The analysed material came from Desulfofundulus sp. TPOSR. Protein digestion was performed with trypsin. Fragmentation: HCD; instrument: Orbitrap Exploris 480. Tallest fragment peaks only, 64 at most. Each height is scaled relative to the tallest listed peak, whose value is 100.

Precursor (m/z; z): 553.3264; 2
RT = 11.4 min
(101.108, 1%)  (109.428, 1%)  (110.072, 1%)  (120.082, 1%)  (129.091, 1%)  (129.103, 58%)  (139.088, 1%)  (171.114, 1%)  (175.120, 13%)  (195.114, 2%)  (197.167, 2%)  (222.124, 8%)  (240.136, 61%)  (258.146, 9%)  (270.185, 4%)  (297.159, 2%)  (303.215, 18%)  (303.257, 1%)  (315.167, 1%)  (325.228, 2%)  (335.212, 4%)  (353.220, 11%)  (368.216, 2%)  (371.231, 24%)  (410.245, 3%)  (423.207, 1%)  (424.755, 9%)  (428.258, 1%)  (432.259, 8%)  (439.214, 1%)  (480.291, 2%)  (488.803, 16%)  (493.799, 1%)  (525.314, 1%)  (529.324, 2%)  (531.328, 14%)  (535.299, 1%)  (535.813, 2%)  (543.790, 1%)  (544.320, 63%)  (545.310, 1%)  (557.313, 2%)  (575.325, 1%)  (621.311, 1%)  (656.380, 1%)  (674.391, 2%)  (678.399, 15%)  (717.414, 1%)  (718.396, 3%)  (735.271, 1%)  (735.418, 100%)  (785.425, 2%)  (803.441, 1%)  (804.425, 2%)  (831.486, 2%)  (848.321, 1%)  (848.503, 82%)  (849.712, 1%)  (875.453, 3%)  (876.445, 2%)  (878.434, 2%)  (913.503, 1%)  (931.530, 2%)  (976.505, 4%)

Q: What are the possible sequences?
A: EKIGFVEKR (almost certain)

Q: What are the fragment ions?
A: immonium K (101.108); immonium F (120.082); internal-IG (171.114); y1 (175.120); b2-H2O (240.136); b2 (258.146); y2 (303.215); b3-H2O (353.220); y6++ (368.216); b3 (371.231); b4-H2O (410.245); y7++ (424.755); y3 (432.259); y8-NH3++ (480.291); y8++ (488.803); y4 (531.328); prec-H2O++ (544.320); b5-H2O (557.313); b5 (575.325); b6-H2O (656.380); b6 (674.391); y5 (678.399); y6-H2O (717.414); y6-NH3 (718.396); y6 (735.418); b7-H2O (785.425); b7 (803.441); y7 (848.503); b8 (931.530)

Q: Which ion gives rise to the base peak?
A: m/z 735.418 is labelled y6, which refers to the last 6 residues (GFVEKR), charge 1+.

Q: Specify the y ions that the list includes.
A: y1, y2, y3, y4, y5, y6, y7 and y8.